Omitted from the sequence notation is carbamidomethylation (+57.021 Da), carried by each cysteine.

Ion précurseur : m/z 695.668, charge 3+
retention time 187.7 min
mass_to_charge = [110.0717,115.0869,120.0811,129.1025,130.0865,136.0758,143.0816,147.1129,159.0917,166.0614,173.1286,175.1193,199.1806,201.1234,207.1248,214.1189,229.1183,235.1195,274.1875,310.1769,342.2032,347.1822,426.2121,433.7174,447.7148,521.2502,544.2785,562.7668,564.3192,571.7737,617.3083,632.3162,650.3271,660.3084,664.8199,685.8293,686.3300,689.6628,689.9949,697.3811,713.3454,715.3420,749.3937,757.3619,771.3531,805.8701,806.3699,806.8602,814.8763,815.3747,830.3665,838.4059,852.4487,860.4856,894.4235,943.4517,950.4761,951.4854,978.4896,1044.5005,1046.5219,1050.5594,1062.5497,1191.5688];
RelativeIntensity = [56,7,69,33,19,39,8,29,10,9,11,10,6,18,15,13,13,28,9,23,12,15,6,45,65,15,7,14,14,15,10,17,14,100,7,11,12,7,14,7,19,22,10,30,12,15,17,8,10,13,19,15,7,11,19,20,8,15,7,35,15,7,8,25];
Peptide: (+43.01)-FRPSEPHFTLDGNSFYK
How sure: 99%
PTMs: carbamylation on the N-terminus
Elemental formula: C96H133N25O28
Share of listed intensity explained: 75%
Backbone bonds with an ion: 12 of 16
From protein: Dipeptidyl peptidase 4 (DPP4, P27487)
Protein positions: 357-373
Measured neutral mass: 2083.982 Da
Residues the ladder does not order: F1-R2, P3-E5, G12-N13
Assignments: 660.3084: b5, 120.0811: imm. F, 447.7148: b7^2+, 110.0717: imm. H, 136.0758: imm. Y, 1044.5005: y9, 129.1025: y1-H2O, 757.3619: b6, 147.1129: y1, 235.1195: PH internal, 1191.5688: y10, 310.1769: y2, 715.3420: y6, 943.4517: y8, 894.4235: b7, 130.0865: y1-NH3, 713.3454: y12^2+, 830.3665: y7, 201.1234: LD-CO internal, 806.3699: b14-NH3^2+, 632.3162: a5, 207.1248: PH-CO internal, 347.1822: b2, 571.7737: b9^2+, 521.2502: b8^2+, 805.8701: b14-H2O^2+, 689.9949: parent-NH3^3+, 562.7668: b9-H2O^2+, 815.3747: b14^2+ 13C, 229.1183: LD internal, 771.3531: b13^2+, 686.3300: b11^2+ 13C, 685.8293: b11^2+, 814.8763: b14^2+, 689.6628: parent-H2O^3+, 664.8199: y11^2+, 544.2785: y4

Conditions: Species: Homo sapiens. Sample details: material: cell line; strain: KURAMOCHI. The enzyme used for digestion was trypsin. Which fragmentation method? HCD.